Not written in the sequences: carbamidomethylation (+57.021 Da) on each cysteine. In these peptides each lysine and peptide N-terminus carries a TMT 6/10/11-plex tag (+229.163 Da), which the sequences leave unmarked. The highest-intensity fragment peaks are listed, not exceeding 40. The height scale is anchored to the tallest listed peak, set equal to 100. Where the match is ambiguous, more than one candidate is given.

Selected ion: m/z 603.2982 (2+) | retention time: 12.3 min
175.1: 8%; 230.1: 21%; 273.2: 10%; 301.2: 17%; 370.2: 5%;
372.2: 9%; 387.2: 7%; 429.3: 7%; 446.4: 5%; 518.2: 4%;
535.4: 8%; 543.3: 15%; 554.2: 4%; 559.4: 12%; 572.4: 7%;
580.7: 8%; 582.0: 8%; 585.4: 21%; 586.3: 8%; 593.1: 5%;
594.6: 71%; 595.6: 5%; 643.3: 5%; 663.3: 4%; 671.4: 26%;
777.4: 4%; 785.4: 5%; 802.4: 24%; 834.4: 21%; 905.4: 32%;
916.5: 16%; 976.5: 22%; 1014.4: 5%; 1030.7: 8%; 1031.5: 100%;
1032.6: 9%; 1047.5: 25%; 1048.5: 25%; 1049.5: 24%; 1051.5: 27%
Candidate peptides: {"AAGNQMNDR": "secure"}
Modified residues: only the fixed ones
Elemental formula: C44[13C]4H81N16[15N]O17S
Monoisotopic mass: 1204.5822 Da
Matched intensity: 63%
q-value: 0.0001
Organism: Homo sapiens
Observed mass: 1204.582 Da
Stretches of unproven order: none
Fragment matches:
175.1 → y1
535.4 → y4
663.3 → y5
777.4 → y6
834.4 → y7
905.4 → y8
301.2 → b1
372.2 → b2
429.3 → b3
543.3 → b4
671.4 → b5
802.4 → b6
916.5 → b7
1031.5 → b8
387.2 → y3-NH3
518.2 → y4-NH3
785.4 → b6-NH3
1014.4 → b8-NH3
643.3 → a5
273.2 → y2-NH3 or a1
594.6 → p-H2O++
1032.6 → b8 13C

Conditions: In terms of species, the sample is from Homo sapiens. Recorded for this sample: fraction: 5. Cleaved with trypsin. MS instrument: Orbitrap Fusion Lumos | fragmentation: CID. Expect fragment mass errors of up to 0.5 m/z.